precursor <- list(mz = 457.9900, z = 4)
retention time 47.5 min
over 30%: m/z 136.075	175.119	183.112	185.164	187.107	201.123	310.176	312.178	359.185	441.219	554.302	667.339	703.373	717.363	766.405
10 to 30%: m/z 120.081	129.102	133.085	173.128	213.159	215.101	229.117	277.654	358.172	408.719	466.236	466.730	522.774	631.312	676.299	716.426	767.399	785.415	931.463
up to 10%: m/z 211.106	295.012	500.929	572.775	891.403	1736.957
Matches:
- EVVN(+0.98)KDVLDVYIEHR (confidence 0.75)
- EVVNKDVLDVYIEHR with an M+1 precursor (confidence 0.25)
Protein: DNA replication licensing factor MCM7 (MCM7, P33993)
Protein positions: 92-106
Protein's organism: Homo sapiens
Precursor neutral mass: 1827.931 Da
Peak labels (best match):
- 175.119: y1
- 312.178: y2
- 441.219: y3
- 554.302: y4
- 277.654: y4^2+
- 717.363: y5
- 359.185: y5^2+
- 408.719: y6^2+
- 931.463: y7
- 466.236: y7^2+
- 522.774: y8^2+
- 229.117: b2
- 211.106: b2-H2O
- 310.176: b3-H2O
- 767.399: b7-H2O
- 201.123: a2
- 185.164: internal-VL-CO
- 187.107: internal-VN(+0.98)-CO
- 213.159: internal-VL
- 215.101: internal-VN(+0.98)
- 136.075: Imm-Y

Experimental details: This sample is of Homo sapiens origin. Digest: trypsin. Fragmentation used: HCD.